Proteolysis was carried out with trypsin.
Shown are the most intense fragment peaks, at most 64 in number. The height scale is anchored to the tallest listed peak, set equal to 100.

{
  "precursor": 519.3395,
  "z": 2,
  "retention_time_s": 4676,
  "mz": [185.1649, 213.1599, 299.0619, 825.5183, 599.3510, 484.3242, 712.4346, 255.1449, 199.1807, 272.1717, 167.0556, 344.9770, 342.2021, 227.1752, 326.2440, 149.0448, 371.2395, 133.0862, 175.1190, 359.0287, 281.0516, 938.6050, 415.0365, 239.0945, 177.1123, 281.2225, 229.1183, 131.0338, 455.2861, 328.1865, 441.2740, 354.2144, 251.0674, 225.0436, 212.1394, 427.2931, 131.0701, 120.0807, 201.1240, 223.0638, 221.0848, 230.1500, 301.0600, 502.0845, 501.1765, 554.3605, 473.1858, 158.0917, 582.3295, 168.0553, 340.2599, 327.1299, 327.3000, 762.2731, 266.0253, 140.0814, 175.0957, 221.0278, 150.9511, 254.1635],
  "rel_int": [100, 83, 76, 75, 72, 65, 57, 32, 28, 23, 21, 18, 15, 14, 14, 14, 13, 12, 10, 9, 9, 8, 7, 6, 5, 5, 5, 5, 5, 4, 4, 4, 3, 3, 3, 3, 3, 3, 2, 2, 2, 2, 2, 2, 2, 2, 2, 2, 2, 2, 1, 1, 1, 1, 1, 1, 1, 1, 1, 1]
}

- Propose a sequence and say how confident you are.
  VLLLDIVPR (secure)

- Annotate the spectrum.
  185.16 a2; 213.16 b2; 825.52 y7; 599.35 y5; 484.32 y4; 712.43 y6; 255.14 y2-17; 199.18 int(LL-28); 272.17 y2; 342.20 int(LLD); 227.18 int(LL); 326.24 b3; 371.24 y3; 175.12 y1; 938.61 y8; 229.12 int(LD); 455.29 int(LLLD); 328.19 int(DIV); 441.27 int(LDIV); 354.21 y3-17; 201.12 int(LD-28); 554.36 b5; 158.09 y1-17; 582.33 y5-17; 340.26 int(LLL); 254.16 y2-18

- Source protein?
  3-hydroxyacyl-CoA dehydrogenase (GCM10007049_11080, A0A918PRJ7, Echinicola pacifica), residues 31 to 39.